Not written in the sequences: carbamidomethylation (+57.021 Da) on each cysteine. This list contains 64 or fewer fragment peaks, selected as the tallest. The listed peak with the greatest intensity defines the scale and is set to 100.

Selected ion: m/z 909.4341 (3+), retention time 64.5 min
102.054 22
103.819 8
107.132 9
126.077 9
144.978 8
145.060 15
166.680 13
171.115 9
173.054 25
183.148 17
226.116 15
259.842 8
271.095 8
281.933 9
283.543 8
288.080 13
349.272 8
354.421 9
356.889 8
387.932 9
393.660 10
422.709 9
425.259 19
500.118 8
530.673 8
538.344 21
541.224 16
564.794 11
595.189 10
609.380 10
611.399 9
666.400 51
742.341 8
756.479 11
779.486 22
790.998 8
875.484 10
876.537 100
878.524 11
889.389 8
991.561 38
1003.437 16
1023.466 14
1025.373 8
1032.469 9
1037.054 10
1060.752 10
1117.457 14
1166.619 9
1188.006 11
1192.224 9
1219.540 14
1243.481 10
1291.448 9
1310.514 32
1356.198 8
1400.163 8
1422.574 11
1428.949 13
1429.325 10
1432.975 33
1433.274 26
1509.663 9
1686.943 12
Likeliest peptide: [Carbamyl]-EDPAYLHYYDPAGAEDPLGAIHLR - highly likely
Modifications: carbamylation on the N-terminus
Molecular formula: C123H176N32O39
Calculated monoisotopic mass: 2725.2772 Da
Precursor mass error: +1.2 ppm
Bond coverage: 10 of 23
Protein: Pleckstrin (PLEK, P08567)
Location: 270-293
Precursor neutral mass: 2725.280 Da
Residues whose order the peaks leave open: P3-D10, P11-E15, H22-R24
Identified fragments:
876.537 y8
666.400 y6
991.561 y9
1310.514 b10
173.054 b1
102.054 immonium E
779.486 y7
538.344 y4
425.259 y3
541.224 int. PAGAED
145.060 a1
226.116 int. PAG
288.080 b2
609.380 y5

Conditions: Derived from Homo sapiens. The sample was digested using trypsin. These are HCD spectra.